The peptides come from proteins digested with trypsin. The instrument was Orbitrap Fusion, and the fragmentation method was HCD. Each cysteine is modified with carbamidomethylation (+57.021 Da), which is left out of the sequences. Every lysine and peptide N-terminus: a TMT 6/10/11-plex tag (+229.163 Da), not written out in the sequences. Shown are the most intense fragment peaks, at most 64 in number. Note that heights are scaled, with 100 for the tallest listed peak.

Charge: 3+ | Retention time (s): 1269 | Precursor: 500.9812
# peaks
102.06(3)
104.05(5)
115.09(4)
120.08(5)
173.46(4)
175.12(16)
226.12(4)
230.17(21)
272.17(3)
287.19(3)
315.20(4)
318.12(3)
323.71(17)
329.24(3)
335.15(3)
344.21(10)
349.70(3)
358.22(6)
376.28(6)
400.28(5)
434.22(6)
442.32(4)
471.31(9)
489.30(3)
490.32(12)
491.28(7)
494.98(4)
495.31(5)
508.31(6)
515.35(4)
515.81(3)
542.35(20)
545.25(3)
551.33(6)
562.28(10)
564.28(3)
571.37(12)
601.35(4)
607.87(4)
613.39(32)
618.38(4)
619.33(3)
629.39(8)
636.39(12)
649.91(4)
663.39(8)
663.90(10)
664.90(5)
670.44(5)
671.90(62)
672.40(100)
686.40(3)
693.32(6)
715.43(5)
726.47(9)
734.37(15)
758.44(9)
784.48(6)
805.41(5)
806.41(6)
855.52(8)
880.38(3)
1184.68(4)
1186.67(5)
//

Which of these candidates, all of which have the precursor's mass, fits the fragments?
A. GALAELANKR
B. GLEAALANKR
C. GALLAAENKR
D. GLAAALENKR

GLAAALENKR, labeled D. Matched b and y ions by option: 10 for A, 9 for B, 9 for C and 12 for D.

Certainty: almost certain, 99%
Assigned peaks: 102.06 is E immonium, 175.12 is y1, 230.17 is intact tag, 287.19 is b1, 315.20 is y3-NH3++, 323.71 is y3++, 344.21 is y7+++, 400.28 is b2, 471.31 is b3, 494.98 is precursor-H2O+++, 495.31 is precursor-NH3+++, 515.35 is y2-NH3, 515.81 is y7++, 542.35 is b4, 551.33 is y8++, 601.35 is internal ENK, 607.87 is y9++, 613.39 is b5, 629.39 is y3-NH3, 726.47 is b6, 758.44 is y4-NH3, 855.52 is b7